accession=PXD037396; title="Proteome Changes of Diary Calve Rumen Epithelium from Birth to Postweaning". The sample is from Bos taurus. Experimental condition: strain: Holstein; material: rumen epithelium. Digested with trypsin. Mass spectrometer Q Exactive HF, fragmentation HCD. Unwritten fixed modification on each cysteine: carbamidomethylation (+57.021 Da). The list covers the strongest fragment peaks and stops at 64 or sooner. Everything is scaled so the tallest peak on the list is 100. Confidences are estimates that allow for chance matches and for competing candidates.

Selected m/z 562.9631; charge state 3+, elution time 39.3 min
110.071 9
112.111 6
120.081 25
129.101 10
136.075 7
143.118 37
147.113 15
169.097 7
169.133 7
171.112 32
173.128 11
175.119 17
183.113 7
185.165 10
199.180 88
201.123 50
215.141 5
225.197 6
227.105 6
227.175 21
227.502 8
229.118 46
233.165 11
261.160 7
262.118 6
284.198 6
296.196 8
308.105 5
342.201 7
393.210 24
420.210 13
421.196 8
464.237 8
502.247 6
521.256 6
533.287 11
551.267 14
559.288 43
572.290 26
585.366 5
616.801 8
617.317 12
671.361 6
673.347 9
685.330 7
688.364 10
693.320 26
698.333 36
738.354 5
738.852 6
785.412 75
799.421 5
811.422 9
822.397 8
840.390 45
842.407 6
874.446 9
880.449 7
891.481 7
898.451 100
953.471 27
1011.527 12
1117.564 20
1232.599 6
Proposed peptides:
1. IDILDPEELKSESAK [99%]
Modifications: none
Elemental formula: C73H123N17O28
Precursor error: -2.9 ppm
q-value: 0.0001
Order taken from the database: I1-D2, P6-E7, E8-K10, S11-A14
Fragment annotation:
| m/z | ion |
|---|---|
| 147.113 | y(1) |
| 521.256 | y(5) |
| 891.481 | y(8) |
| 1117.564 | y(10) |
| 559.288 | y(10)(2+) |
| 1232.599 | y(11) |
| 616.801 | y(11)(2+) |
| 673.347 | y(12)(2+) |
| 229.118 | b(2) |
| 342.201 | b(3) |
| 129.101 | y(1)-H2O |
| 874.446 | y(8)-NH3 |
| 502.247 | y(9)-NH3(2+) |
| 201.123 | a(2) |
Probably mixed in: AVIFCLSADK (2+), giving b(2) 171.112, b(3) 284.198, y(4) 420.210, y(6) 693.320, y(7) 840.390, y(8) 953.471